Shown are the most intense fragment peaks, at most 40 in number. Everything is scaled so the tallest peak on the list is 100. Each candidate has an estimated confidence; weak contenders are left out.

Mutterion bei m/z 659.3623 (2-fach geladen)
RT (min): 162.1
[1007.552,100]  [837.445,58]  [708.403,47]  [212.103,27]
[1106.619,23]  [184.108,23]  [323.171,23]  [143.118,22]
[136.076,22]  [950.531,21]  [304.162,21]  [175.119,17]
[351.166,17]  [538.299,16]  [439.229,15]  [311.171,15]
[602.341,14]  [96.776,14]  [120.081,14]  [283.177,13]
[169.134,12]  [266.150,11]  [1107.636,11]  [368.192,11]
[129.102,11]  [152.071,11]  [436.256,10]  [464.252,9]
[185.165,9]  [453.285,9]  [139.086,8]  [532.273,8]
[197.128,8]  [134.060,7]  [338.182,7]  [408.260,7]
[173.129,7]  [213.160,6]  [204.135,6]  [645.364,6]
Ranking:
1. [+57.0215]-GPVGLEGLVTYR, probability 0.85
Chemical formula: C59H96N16O18
Calculated mass: 1316.7089 Da
Backbone bonds with an ion: 10 of 11
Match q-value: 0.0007
Residues whose order the peaks leave open: G7-L8
Annotated peaks:
- Imm-Y, 136.08
- internal-PV-CO, 169.13
- y1, 175.12
- a2, 184.11
- internal-LV-CO, 185.17
- internal-PV, 197.13
- b2, 212.10
- internal-LV, 213.16
- a3, 283.18
- b3, 311.17
- y2, 338.18
- b4, 368.19
- y3, 439.23
- y4, 538.30
- y11++, 602.34
- y6, 708.40
- y7, 837.45
- y8, 950.53
- y9, 1007.55
- y10, 1106.62

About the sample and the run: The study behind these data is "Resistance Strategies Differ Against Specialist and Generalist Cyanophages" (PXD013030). Sample conditions: organism: Synechococcus; treatment: cyanophage infection. The peptides come from proteins digested with trypsin. Instrument: Q Exactive, HCD.